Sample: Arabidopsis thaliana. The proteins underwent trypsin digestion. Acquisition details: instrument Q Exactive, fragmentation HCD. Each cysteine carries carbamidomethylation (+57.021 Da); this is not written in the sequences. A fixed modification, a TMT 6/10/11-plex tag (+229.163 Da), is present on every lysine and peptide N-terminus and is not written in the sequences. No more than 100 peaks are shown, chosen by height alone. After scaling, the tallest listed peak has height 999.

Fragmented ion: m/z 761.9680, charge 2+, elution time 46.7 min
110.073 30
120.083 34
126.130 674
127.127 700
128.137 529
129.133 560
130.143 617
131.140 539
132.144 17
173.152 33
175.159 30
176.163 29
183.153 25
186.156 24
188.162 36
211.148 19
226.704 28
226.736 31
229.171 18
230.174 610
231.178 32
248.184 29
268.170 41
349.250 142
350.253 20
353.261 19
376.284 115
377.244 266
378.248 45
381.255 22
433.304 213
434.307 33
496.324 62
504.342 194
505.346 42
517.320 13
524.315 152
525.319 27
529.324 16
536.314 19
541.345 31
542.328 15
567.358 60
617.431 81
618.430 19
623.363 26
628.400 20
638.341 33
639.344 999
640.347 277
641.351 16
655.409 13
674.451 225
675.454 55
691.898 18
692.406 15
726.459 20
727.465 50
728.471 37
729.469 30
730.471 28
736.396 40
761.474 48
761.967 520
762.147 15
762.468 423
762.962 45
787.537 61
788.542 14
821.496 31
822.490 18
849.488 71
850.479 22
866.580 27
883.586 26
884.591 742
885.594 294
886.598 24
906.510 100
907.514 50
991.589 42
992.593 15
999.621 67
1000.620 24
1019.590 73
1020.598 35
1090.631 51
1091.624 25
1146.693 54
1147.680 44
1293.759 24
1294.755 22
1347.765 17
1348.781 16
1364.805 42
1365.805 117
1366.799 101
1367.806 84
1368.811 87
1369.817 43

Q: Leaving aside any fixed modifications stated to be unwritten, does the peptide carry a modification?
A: No modifications to list.

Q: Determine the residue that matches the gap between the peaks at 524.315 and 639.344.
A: Difference 115.029, in line with aspartate (D) (residue mass 115.027).

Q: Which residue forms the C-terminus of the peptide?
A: Lysine (K)

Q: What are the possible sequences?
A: FFDPLGLAGK
ID confidence: 0.99

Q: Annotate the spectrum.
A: 639.34 -> b(3) | 884.59 -> y(7) | 127.13 -> tag reporter | 126.13 -> tag reporter | 130.14 -> tag reporter | 230.17 -> intact tag | 129.13 -> tag reporter | 131.14 -> tag reporter | 128.14 -> tag reporter | 761.97 -> prec(2+) | 762.47 -> prec(2+) 13C | 885.59 -> y(7) 13C | 640.35 -> b(3) 13C | 377.24 -> b(1) | 674.45 -> y(5) | 433.30 -> y(2) | 504.34 -> y(3) | 524.32 -> b(2) | 349.25 -> a(1) | 376.28 -> y(1) | 906.51 -> b(6) | 617.43 -> y(4) | 1019.59 -> b(7) | 849.49 -> b(5) | 999.62 -> y(8) | 496.32 -> a(2) | 787.54 -> y(6) | 675.45 -> y(5) 13C | 1146.69 -> y(9) | 1090.63 -> b(8) | 907.51 -> b(6) 13C | 762.96 -> prec(2+) 13C2 | 378.25 -> b(1) 13C | 1147.68 -> y(9) 13C | 505.35 -> y(3) 13C | 991.59 -> a(7) | 268.17 -> internal PLG | 736.40 -> b(4) | 1020.60 -> b(7) 13C | 120.08 -> immonium F | 434.31 -> y(2) 13C | 231.18 -> intact tag 13C | 821.50 -> a(5) | 525.32 -> b(2) 13C | 183.15 -> internal PL-CO | 1091.62 -> b(8) 13C | 1000.62 -> y(8) 13C | 886.60 -> y(7) 13C2 | 850.48 -> b(5) 13C | 381.26 -> internal PLGL | 350.25 -> a(1) 13C | 618.43 -> y(4) 13C | 211.15 -> internal PL | 822.49 -> a(5) 13C | 132.14 -> tag reporter 13C | 641.35 -> b(3) 13C2 | 992.59 -> a(7) 13C | 788.54 -> y(6) 13C

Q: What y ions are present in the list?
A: y1, y2, y3, y4, y5, y6, y7, y8 and y9.